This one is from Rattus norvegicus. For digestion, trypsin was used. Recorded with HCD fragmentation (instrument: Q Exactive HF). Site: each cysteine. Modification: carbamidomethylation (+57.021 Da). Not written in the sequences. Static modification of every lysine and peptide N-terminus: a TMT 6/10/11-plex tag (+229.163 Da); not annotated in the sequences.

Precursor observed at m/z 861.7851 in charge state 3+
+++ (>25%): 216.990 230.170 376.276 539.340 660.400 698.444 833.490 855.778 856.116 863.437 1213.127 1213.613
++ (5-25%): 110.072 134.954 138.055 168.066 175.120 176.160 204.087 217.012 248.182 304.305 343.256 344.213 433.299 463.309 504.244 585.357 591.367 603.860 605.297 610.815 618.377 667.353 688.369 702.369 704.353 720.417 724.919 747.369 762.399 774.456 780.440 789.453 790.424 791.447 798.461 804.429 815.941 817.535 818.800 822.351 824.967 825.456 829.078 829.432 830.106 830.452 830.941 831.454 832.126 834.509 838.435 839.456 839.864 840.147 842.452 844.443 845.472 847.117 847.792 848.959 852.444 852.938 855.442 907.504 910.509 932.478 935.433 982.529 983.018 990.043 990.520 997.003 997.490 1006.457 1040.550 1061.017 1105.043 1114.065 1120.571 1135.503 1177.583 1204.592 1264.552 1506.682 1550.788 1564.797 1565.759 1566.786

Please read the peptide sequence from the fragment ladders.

Precursor (3+) at m/z 861.7851: neutral mass 2582.333 Da.

y fragments, read from the C-terminus, starting with one water and one proton (19.018):
y1 376.276: +357.258 = K(+229.16)
y2 463.309: +87.033 = S
y3 591.367: +128.058 = Q
y4 720.417: +129.050 = E
Taking the last y ion from MH+ leaves 1862.92 = a gap of unknown composition

b series | from N-terminus | start H+ (1.007):
b1 344.213: +343.206 = N with the terminal +229.16
b2 504.244: +160.031 = C(+57.02)
b3 605.297: +101.053 = T
b5 822.351: +217.054 = tentatively C(+57.02) + G, order unknown
b6 935.433: +113.082 = L/I
b7 1006.457: +71.024 = A
b8 1135.503: +129.046 = E
b9 1264.552: +129.049 = E
b11 1506.682: +242.130 = tentatively E + L/I, order unknown

The complement of y 720.417 lies 357.25 from b 1506.682: K(+229.16)

What the steps support is NCT<gap 217.054>LAEE<gap 242.130>KEQSK; they leave the rest open. I and L are not distinguished.

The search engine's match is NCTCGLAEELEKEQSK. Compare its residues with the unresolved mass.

217.054 = C[Carbamidomethyl]G (calculated 217.052)
242.130 = LE (calculated 242.127)
The peptide's calculated mass is 2582.329 Da.

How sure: 99%
Assignments:
230.170 → cleaved tag
344.213 → b1
376.276 → y1
463.309 → y2
504.244 → b2
539.340 → y5^2
591.367 → y3
603.860 → y6^2
605.297 → b3
660.400 → y7^2
720.417 → y4
724.919 → y8^2
780.440 → y9-H2O^2
789.453 → y9^2
815.941 → y10-H2O^2
822.351 → b5
824.967 → y10^2
855.778 → precursor-H2O^3
856.116 → precursor-NH3^3
932.478 → b12^2
935.433 → b6
990.043 → y13^2
997.003 → b13^2
1006.457 → b7
1040.550 → y14^2
1061.017 → b14^2
1120.571 → y15^2
1135.503 → b8
1264.552 → b9
1506.682 → b11